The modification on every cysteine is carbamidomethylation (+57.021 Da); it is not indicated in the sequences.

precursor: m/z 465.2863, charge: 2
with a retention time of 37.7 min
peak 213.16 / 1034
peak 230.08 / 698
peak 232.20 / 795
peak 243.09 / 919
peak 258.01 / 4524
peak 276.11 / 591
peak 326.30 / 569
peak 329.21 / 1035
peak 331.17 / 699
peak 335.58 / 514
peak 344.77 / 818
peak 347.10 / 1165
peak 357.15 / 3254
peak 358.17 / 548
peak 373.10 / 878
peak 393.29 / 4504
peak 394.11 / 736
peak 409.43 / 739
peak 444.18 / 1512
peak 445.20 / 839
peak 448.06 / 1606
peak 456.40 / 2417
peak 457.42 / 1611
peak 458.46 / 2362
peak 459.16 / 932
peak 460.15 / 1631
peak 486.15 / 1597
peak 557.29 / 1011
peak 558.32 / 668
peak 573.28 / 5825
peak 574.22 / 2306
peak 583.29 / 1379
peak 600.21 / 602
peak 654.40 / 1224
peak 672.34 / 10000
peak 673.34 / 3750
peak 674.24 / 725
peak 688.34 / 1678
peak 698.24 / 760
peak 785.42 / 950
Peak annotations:
mz,ion
230.08,a3
258.01,b3
276.11,y2
347.10,y3
357.15,b4
358.17,b4 M+1
393.29,y7 2+
456.40,p-H2O 2+
460.15,y4
573.28,y5
574.22,y5 M+1
583.29,b6
654.40,b7
672.34,y6
673.34,y6 M+1
785.42,y7
Top candidate: SGIVIIAEK (confidence 0.99)
PTMs: none
Molecular formula: C42H76N10O13
Matched intensity: 65%
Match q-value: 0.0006
Order taken from the database: S1-G2, E8-K9

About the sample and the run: Enzyme: trypsin. Fragmentation technique: CID. Expect fragment mass errors of up to 0.5 m/z.